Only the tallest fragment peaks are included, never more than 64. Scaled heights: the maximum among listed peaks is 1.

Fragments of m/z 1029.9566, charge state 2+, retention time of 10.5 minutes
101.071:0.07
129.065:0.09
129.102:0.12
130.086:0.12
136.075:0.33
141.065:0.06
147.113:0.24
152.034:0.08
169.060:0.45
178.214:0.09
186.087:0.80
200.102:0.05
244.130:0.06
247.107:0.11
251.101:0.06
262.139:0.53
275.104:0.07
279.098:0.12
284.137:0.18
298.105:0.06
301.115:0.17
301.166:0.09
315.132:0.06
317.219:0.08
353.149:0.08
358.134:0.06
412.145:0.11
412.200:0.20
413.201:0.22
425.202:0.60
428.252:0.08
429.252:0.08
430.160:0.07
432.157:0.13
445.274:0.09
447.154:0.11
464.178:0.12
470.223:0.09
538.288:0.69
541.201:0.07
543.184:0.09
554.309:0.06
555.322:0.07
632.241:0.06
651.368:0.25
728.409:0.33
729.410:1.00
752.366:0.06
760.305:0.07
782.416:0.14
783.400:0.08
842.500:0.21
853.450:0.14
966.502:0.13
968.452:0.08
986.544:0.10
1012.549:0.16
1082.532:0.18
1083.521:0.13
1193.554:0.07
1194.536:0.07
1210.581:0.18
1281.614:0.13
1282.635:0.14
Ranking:
#1 GQYDGQEAQNDAMILYDK, almost certain
PTMs: none | Monoisotopic mass: 2057.9000 Da | Backbone bonds with an ion: 12 of 17 | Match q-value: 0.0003 | Observed mass: 2057.899 Da
Assignments: 186.087: b2, 538.288: y4, 425.202: y3, 262.139: y2, 169.060: b2-NH3, 136.075: imm(Y), 651.368: y5, 147.113: y1, 1082.532: y9, 1210.581: y10, 301.115: int(DGQ), 853.450: y7, 782.416: y6, 1281.614: y11, 432.157: int(NDAM), 279.098: int(YD), 129.102: y1-H2O, 130.086: y1-NH3, 464.178: b4, 447.154: b4-NH3, 429.252: int(AMIL), 1193.554: y10-NH3, 101.071: imm(Q), 430.160: int(DGQE), 358.134: int(QND), 244.130: y2-H2O, 315.132: int(GQE), 251.101: int(YD-CO), 200.102: int(AQ)

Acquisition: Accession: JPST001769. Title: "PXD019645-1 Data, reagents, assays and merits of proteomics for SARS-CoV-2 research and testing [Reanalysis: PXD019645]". Protein cleavage by trypsin. Instrument = Orbitrap Fusion Lumos.